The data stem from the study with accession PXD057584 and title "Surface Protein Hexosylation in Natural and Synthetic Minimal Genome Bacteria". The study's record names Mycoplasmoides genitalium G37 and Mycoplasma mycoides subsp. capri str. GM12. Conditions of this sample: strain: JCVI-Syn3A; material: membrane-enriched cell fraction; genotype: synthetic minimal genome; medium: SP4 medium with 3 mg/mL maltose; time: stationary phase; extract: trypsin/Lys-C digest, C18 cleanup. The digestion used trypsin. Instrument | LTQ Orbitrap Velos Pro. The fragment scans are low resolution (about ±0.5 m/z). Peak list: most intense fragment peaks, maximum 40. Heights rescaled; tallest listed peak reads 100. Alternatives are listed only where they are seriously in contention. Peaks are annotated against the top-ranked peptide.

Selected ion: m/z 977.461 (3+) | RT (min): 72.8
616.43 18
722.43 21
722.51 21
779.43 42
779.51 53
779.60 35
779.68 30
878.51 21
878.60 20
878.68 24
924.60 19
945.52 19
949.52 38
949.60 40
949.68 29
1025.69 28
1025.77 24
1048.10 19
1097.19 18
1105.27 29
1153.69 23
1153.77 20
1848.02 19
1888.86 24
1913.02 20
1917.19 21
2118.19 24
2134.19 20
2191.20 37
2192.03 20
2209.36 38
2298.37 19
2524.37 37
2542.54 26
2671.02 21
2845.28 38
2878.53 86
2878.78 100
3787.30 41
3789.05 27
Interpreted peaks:
y5 616.43
y6 +Y 779.51
y7 +V 878.68
y8 +F 1025.69
y9 +Q 1153.69
y18++ 1048.10
y19 +N 2209.36
y19++ 1105.27
b6 722.43
b8 +NL 949.60
b22 2542.54
b17-NH3 1888.86
b19-H2O 2134.19
b22-H2O 2524.37
Possible identities:
* KDDSYINLSNNGNNNNQFVYNINQK: probable, 90%
Molecular formula: C124H188N38O45 | Matched intensity: 33% | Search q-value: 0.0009 | From protein: Lipoprotein (TS59_1051, A0AAE2JTU3) | Precursor neutral mass: 2929.361 Da